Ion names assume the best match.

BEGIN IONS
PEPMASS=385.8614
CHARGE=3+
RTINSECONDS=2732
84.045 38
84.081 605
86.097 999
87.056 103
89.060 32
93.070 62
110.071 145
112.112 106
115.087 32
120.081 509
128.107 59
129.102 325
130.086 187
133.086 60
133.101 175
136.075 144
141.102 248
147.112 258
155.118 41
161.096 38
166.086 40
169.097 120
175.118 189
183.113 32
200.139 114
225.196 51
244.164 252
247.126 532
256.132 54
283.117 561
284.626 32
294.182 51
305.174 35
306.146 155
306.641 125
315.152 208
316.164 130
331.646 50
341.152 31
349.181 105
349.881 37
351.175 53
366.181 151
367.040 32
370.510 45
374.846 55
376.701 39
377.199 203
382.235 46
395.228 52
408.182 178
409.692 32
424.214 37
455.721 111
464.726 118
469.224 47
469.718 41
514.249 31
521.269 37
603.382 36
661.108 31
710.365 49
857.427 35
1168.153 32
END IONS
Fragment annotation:
84.081,Imm-K-NH3
86.097,Imm-L/I
87.056,a1
120.081,Imm-F
129.102,y1-H2O
130.086,y1-NH3
147.112,y1
200.139,a2
294.182,y2
395.228,y3
408.182,y7++
455.721,y8-H2O++
464.726,y8++
521.269,y9++
Candidate: NIIADPVTFK and a calcium ion in place of two protons (+37.947 Da), position not fixed by the fragments
P(correct): 0.75
Observed mass: 1154.562 Da

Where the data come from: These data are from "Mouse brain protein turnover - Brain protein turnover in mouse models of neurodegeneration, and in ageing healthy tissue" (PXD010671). This sample is of Mus musculus origin. The study combines metabolic labelling of live mice with heavy lysine (K6) and proteomic profiling to measure protein turnover and abundance in brain and spinal cord. Mouse models of neurodegeneration (TgCRND8, App NL-F knockin, SOD1-G93A) at presymptomatic and symptomatic ages are compared with age-matched wild-type mice, and ageing wild-type mice are also compared. Proteins were proteolysed with trypsin. Data were collected with HCD fragmentation on Q Exactive.